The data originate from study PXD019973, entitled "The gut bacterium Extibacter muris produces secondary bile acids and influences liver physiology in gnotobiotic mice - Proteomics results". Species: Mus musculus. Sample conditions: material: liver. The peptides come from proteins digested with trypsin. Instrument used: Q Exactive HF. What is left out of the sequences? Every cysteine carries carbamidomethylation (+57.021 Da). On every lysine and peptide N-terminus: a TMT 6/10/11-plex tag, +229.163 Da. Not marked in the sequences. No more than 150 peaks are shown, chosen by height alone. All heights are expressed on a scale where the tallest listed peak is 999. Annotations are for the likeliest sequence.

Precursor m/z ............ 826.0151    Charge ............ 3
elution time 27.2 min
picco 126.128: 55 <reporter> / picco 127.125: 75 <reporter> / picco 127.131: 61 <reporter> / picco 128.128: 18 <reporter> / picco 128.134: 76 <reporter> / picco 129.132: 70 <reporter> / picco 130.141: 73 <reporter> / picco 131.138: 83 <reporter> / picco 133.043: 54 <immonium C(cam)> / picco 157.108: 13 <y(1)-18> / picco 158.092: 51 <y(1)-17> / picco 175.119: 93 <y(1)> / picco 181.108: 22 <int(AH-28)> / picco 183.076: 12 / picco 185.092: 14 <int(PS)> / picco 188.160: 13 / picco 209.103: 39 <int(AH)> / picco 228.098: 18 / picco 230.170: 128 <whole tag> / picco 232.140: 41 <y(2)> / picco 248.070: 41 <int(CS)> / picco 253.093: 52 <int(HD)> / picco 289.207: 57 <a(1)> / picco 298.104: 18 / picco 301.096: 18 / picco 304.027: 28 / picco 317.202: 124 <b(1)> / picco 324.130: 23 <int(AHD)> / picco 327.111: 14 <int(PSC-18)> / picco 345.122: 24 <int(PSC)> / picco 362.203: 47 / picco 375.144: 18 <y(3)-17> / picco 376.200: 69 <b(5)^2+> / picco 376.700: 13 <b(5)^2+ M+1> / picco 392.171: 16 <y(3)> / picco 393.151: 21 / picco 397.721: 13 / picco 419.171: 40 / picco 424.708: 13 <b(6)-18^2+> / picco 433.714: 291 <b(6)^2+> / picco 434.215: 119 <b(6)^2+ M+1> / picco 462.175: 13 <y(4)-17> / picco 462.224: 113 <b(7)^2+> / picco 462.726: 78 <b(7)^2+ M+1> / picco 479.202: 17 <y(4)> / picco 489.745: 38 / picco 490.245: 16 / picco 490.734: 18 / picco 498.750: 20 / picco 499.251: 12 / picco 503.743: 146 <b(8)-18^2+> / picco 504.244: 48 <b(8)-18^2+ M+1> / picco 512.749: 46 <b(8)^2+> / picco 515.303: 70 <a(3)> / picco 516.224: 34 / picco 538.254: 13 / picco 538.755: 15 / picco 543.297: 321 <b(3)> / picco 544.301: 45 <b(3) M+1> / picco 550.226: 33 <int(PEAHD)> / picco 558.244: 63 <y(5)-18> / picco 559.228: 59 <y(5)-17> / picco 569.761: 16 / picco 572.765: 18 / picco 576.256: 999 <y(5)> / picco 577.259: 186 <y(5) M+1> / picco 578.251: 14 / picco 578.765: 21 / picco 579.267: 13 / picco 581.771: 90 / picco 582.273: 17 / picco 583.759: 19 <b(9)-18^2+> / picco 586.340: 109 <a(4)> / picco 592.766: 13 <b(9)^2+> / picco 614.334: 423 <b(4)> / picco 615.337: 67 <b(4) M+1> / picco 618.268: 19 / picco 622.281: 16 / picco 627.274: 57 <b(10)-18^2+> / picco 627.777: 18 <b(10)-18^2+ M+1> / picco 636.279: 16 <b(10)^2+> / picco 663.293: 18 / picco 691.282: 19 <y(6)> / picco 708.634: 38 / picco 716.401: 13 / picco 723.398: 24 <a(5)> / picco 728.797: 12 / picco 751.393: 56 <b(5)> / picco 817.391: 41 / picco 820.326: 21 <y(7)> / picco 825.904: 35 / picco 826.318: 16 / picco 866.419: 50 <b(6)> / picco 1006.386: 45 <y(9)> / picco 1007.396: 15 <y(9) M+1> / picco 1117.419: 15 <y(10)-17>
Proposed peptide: SPEAHDGTCSAQGEEDPSCGR
Probability: 99%
Runners-up: nothing close
Chemical formula: C93[13C]4H151N30[15N]O41S2 | Error: +0.2 ppm | Explained intensity: 86% | Protein: Thioredoxin domain-containing protein 15 (Txndc15, Q6P6J9) | Position in protein: 92-112 | Protein's organism: Mus musculus | Residues whose order the peaks leave open: P2-E3, A11-Q12, G13-E14